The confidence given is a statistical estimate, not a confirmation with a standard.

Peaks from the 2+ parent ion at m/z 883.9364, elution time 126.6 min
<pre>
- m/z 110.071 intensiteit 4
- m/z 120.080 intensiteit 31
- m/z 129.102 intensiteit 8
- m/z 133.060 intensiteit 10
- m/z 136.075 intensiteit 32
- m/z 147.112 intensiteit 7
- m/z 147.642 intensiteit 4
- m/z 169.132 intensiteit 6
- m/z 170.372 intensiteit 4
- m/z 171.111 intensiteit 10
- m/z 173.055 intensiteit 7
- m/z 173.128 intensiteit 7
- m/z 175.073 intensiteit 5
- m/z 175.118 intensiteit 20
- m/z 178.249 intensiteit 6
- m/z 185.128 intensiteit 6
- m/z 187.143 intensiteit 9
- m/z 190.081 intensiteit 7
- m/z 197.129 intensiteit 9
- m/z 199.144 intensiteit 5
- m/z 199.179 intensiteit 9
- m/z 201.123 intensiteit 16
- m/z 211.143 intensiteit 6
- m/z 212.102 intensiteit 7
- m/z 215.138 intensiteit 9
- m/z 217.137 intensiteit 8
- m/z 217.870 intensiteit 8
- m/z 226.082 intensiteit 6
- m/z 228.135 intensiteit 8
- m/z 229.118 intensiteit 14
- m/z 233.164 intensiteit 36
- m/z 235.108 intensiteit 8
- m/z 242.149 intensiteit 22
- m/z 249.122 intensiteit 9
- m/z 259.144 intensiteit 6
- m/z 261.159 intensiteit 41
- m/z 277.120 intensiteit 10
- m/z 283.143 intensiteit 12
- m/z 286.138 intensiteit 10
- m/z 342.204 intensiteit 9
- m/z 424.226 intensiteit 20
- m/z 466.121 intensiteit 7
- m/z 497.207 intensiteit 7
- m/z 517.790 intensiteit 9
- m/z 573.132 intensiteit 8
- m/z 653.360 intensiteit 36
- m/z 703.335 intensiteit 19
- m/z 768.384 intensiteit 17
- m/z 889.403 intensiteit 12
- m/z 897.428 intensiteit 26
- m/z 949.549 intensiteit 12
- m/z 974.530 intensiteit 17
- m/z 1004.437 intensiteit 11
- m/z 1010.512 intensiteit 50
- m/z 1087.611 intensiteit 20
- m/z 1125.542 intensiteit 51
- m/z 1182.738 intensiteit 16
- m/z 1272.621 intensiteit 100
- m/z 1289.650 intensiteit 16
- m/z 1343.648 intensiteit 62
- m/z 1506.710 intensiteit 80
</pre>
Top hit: IFYAFDLEDYITTR
Confidence: confident, 99%
Mods: none
Molecular formula: C84H119N17O25
Monoisotopic mass: 1765.8563 Da
Precursor mass error: +1.1 ppm
Matched intensity: 64%
Measured neutral mass: 1765.858 Da
Order not fixed by the main ion series: I1-F2, Y10-T13
Fragment assignments:
120.080	immonium F
136.075	immonium Y
175.118	y(1)
187.143	int IT-28
197.129	int IT-18
201.123	int DL-28
215.138	int IT
229.118	int DL
233.164	a(2)
235.108	int YA
261.159	b(2)
424.226	b(3)
653.360	y(5)
768.384	y(6)
897.428	y(7)
1010.512	y(8)
1125.542	y(9)
1272.621	y(10)
1343.648	y(11)
1506.710	y(12)

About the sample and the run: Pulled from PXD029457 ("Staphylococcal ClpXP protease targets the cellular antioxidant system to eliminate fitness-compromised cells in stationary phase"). The sample under study is from Staphylococcus aureus. The digestion used trypsin. Mass spectrometer: Orbitrap Fusion Lumos.